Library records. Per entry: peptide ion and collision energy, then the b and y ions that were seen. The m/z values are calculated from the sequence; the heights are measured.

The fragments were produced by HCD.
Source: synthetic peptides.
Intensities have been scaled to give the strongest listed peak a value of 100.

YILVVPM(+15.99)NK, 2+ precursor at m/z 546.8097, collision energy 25
261.156[1] (y2+)
277.155[64] (b2+)
302.660[1] (y5++)
390.239[25] (b3+)
408.736[7] (y7++)
465.278[1] (y8++)
489.307[12] (b4+)
505.244[59] (y4+)
588.376[3] (b5+)
604.312[46] (y5+)
703.381[42] (y6+)
816.465[100] (y7+)
929.549[3] (y8+)

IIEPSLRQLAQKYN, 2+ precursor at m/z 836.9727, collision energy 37
133.061[40] (y1+)
227.175[100] (b2+)
296.124[30] (y2+)
356.218[8] (b3+)
424.219[28] (y3+)
525.819[3] (b9++)
552.278[5] (y4+)
623.315[5] (y5+)
659.367[14] (y11++)
770.946[24] (b13++)
809.488[7] (b7+)
937.547[8] (b8+)
1050.631[10] (b9+)
1121.668[22] (b10+)
1133.643[8] (y9+)
1220.675[5] (y10+)
1249.726[29] (b11+)
1317.727[41] (y11+)
1377.821[15] (b12+)
1446.770[15] (y12+)

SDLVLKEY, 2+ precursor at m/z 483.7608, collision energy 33
182.081[75] (y1+)
203.066[81] (b2+)
311.124[11] (y2+)
316.150[91] (b3+)
326.189[2] (y5++)
382.731[1] (y6++)
415.219[18] (b4+)
439.219[100] (y3+)
528.303[3] (b5+)
552.303[100] (y4+)
651.371[47] (y5+)
764.455[19] (y6+)
785.440[20] (b7+)
879.482[2] (y7+)

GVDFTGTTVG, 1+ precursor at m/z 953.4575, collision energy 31
157.097[11] (b2+)
175.108[16] (y2+)
272.124[37] (b3+)
419.193[13] (b4+)
434.225[26] (y5+)
520.240[100] (b5+)
577.262[19] (b6+)
678.309[55] (b7+)
779.357[39] (b8+)
878.425[15] (b9+)

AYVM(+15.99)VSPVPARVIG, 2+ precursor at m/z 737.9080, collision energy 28
189.123[2] (y2+)
235.108[28] (b2+)
334.176[24] (b3+)
444.293[3] (y4+)
448.272[1] (y9++)
481.212[45] (b4+)
515.330[1] (y5+)
571.324[5] (y11++)
580.280[24] (b5+)
594.316[6] (b11++)
612.383[56] (y6+)
620.858[9] (y12++)
643.850[11] (b12++)
667.312[17] (b6+)
700.392[4] (b13++)
711.451[3] (y7+)
764.365[3] (b7+)
808.504[100] (y8+)
863.433[9] (b8+)
895.536[95] (y9+)
994.604[35] (y10+)
1141.640[16] (y11+)
1187.624[1] (b11+)
1240.708[4] (y12+)
1286.693[3] (b12+)

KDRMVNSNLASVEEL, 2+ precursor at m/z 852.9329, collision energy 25
132.102[6] (y1+)
390.187[12] (y3+)
489.255[6] (y4+)
529.774[6] (b9++)
565.293[12] (b10++)
608.809[18] (b11++)
658.343[29] (b12++)
722.864[59] (b13++)
787.386[100] (b14++)
1058.541[12] (b9+)
1129.578[24] (b10+)
1216.610[6] (b11+)
1315.679[12] (b12+)